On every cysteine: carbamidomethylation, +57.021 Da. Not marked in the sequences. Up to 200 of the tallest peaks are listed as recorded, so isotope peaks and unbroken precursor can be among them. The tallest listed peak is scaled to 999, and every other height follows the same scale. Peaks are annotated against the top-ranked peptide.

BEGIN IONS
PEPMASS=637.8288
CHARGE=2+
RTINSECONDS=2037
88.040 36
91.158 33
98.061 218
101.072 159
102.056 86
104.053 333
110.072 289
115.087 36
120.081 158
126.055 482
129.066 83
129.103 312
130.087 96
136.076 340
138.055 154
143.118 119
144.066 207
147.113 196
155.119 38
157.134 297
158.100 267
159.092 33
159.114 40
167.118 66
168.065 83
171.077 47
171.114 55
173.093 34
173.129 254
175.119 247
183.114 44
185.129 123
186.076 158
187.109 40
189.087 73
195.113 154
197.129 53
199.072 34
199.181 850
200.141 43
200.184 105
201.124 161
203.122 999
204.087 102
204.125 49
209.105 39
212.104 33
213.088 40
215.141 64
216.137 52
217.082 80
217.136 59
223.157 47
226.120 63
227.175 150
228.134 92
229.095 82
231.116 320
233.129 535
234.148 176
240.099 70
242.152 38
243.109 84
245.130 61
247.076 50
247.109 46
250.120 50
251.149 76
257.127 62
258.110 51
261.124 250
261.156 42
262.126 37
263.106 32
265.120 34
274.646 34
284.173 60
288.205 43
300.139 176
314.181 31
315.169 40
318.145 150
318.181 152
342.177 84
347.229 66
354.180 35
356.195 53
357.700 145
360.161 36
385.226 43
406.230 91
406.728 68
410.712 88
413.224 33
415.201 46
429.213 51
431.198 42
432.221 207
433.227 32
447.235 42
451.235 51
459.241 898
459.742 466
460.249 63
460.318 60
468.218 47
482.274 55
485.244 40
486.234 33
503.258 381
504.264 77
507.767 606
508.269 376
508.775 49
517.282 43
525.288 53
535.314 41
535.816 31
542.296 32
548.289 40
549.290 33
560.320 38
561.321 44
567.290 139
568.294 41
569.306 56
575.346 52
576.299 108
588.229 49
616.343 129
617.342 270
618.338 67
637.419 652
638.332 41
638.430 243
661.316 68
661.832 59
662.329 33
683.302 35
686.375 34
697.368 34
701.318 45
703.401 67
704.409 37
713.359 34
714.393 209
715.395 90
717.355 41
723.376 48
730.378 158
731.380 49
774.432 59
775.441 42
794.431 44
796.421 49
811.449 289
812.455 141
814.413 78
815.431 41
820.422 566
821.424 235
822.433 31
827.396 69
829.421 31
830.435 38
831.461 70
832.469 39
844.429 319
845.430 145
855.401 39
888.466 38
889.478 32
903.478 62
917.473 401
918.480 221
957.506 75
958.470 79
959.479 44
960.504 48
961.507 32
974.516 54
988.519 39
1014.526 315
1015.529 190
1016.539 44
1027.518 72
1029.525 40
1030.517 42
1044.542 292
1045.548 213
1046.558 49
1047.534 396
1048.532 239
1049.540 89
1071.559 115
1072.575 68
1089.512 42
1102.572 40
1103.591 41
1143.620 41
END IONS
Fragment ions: y1 (147.113), y3 (261.156), y4 (318.181), y5 (432.221), y6 (503.258), y7 (616.343), y8 (730.378), y9 (844.429), y10 (957.506), y11 (1044.542), y12 (1143.620), b2 (231.116), b3 (318.145), y1-H2O (129.103), y1-NH3 (130.087), y2-NH3 (187.109), y6-NH3 (486.234), y8-NH3 (713.359), y9-NH3 (827.396), y11-NH3 (1027.518), b3-H2O (300.139), b4-H2O (413.224), a2 (203.122), int. NGG (229.095), int. ANG (243.109), int. SIN (315.169), int. INN (342.177), int. IANG (356.195), int. SINN (429.213), M immonium (104.053), a2 M+1 (204.125), y5 M+1 (433.227), y6 M+1 (504.264), y8 M+1 (731.380), y9 M+1 (845.430), y11 M+1 (1045.548), y11 M+2 (1046.558)
Candidates: {"MVSINNIANGGGK": 0.99}
Modified residues: none; Molecular formula: C52H91N17O18S; Explained intensity: 23%; Bond coverage: 11 of 12; Neutral mass: 1273.643 Da; Order not shown by the fragments: none

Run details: Cleaved with trypsin. The data were collected using HCD fragmentation.